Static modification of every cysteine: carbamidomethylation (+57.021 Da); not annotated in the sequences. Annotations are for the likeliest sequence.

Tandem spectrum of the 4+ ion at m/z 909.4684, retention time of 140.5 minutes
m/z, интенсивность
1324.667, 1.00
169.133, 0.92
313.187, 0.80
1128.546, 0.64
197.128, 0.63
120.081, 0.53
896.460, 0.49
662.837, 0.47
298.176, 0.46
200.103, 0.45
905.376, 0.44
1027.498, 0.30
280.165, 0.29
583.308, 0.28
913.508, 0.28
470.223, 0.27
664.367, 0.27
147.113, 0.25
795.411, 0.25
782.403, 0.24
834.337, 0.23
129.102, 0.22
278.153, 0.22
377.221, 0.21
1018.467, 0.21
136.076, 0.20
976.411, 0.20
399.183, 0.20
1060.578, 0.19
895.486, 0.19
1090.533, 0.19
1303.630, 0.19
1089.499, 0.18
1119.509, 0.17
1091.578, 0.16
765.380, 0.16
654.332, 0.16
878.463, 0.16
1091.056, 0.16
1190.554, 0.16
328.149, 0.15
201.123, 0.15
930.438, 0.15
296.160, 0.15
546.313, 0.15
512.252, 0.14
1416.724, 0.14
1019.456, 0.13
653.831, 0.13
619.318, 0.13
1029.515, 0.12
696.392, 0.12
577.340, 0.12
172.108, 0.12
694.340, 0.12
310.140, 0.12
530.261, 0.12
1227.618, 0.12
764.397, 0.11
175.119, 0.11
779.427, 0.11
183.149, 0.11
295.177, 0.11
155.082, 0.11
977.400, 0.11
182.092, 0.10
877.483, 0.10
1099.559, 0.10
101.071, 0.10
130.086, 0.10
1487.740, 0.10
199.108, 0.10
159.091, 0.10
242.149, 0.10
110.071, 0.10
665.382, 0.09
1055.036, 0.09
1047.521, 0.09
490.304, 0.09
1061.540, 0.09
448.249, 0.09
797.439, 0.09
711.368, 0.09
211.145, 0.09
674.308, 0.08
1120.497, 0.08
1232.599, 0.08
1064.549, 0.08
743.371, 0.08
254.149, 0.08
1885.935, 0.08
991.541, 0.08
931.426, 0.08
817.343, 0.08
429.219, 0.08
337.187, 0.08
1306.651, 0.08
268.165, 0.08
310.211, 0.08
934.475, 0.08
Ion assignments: 147.113 y1, 278.153 y2, 377.221 y3, 490.304 y4, 577.340 y5, 664.367 y6, 795.411 y7, 896.460 y8, 1027.498 y9, 1128.546 y10, 1227.618 y11, 1324.667 y12, 662.837 y12²⁺, 200.103 b2, 313.187 b3, 711.368 b7, 782.403 b8, 895.486 b9, 1099.559 b21²⁺, 129.102 y1-H2O, 130.086 y1-NH3, 280.165 y5-H2O²⁺, 1306.651 y12-H2O, 653.831 y12-H2O²⁺, 182.092 b2-H2O, 295.177 b3-H2O, 296.160 b3-NH3, 694.340 b7-NH3, 764.397 b8-H2O, 765.380 b8-NH3, 877.483 b9-H2O, 878.463 b9-NH3, 991.541 b10-NH3, 1055.036 b20-H2O²⁺, 1091.056 b21-NH3²⁺, 101.071 a1, 172.108 a2, 169.133 internal PV-CO, 183.149 internal LP-CO, 197.128 internal PV, 199.108 internal PT, 201.123 internal VT, 211.145 internal LP, 298.176 internal PVT, 310.140 internal PTE-H2O, 310.211 internal IPV, 328.149 internal PTE, 429.219 internal PVTM, 470.223 internal PTEAA, 530.261 internal PVTMT, 583.308 internal PTEAAI, 110.071 imm. H, 120.081 imm. F, 136.076 imm. Y, 654.332 y12-H2O²⁺ M+1
Best hit: QALPTEAAILTLAPHSSYFDAIPVTMTMSSIVMK
Conf.: high
Theoretical neutral mass: 3633.8497 Da
Precursor error: -1.4 ppm
Matched intensity: 69%
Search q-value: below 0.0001
From protein: Lysophosphatidylcholine acyltransferase 1 (Lpcat1, Q3TFD2)
Location: 121-154
Organism: Mus musculus
Order not shown by the fragments: Q1-A2, P4-A7, L10-A21

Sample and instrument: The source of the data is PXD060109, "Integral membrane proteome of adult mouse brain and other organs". The sample comes from Mus musculus. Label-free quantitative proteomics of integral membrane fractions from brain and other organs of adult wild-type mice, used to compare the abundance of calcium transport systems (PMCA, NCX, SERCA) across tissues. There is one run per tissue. Enzyme used for proteolysis: trypsin.